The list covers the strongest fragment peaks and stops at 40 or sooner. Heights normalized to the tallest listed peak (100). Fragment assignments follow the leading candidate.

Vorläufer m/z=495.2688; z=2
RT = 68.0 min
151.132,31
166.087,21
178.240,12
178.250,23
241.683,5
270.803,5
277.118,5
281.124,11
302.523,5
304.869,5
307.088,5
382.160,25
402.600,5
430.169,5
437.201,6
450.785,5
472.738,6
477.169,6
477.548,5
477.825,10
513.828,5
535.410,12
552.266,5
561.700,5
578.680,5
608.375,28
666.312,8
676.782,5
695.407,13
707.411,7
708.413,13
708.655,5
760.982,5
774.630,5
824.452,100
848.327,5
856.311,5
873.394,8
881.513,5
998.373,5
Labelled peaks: y1 166.087, y3 382.160, y5 552.266, y6 666.312, b6 608.375, b7 695.407, b8 824.452, y2-H2O 277.118
Candidate sequences:
1. IPINGLSEF [confident]
PTMs: none; Precursor mass error: +0.1 ppm; Backbone bonds with an ion: 5 of 8; Organism: Homo sapiens

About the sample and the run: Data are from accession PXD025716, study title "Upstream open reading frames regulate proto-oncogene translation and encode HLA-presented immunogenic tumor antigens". The sample was prepared from Homo sapiens. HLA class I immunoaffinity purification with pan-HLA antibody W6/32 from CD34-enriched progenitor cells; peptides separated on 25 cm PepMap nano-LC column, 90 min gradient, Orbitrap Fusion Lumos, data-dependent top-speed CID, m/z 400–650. Conditions of this sample: material: CD34-enriched hematopoietic progenitor cells from mobilized blood; clinical group: benign (no hematological malignancy); extract: HLA class I peptides (W6/32 immunoaffinity); method: nano-LC-MS/MS, Orbitrap Fusion Lumos, CID, positive. Protease treatment was omitted before the peptides were measured. Ions fragmented via CID.